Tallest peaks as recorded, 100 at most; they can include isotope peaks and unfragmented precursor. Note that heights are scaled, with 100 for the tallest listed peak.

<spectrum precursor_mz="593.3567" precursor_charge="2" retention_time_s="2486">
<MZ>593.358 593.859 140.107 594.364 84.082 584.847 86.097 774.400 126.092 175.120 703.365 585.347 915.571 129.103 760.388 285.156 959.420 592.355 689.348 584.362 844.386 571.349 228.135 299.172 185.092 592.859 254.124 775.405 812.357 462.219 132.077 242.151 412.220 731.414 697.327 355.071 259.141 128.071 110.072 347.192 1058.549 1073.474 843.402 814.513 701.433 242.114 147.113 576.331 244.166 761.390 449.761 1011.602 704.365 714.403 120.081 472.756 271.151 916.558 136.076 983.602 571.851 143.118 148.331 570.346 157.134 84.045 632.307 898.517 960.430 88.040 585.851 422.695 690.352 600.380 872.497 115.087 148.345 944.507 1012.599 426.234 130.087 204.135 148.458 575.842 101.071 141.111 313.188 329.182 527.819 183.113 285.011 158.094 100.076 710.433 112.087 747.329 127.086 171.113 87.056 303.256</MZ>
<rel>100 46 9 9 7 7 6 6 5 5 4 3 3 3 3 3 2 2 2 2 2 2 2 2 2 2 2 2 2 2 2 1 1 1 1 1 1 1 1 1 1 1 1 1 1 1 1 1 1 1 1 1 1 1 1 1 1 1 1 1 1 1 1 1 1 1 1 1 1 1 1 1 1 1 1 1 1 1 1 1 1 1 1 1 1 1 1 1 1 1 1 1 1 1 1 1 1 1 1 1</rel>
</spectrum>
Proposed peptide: NRTLTQK[Propionyl]LR (prob. 0.90)
Monoisotopic mass: 1184.6990 Da
Explained intensity: 64%
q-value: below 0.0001
Precursor neutral mass: 1184.699 Da
What each peak is:
  175.120 y1
  600.380 y4
  701.433 y5
  814.513 y6
  915.571 y7
  271.151 b2
  714.403 b6
  898.517 b7
  449.761 b7^2
  1011.602 b8
  158.094 y1-17
  527.819 y8-17^2
  254.124 b2-17
  285.156 b5-17^2
  87.056 a1
  983.602 a8
  584.362 p-18^2
  584.847 p-17^2
  593.358 p^2
  84.045 imm. Q-17
  86.097 imm. L/I
  101.071 imm. Q
  112.087 imm. R-17
  585.347 p-17^2 M+1
  585.851 p-17^2 M+2
  593.859 p^2 M+1
  594.364 p^2 M+2
  1012.599 b8 M+1

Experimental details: Material from Homo sapiens was analysed. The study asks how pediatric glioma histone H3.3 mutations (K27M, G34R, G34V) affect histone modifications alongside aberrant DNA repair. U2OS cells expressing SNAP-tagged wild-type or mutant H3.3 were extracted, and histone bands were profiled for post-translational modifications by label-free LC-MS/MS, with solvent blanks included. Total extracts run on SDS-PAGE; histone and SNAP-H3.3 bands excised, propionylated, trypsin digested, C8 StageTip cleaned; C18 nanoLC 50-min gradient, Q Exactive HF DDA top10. Digestion was done with trypsin. Tandem mass spectra were obtained on Q Exactive HF by means of HCD fragmentation.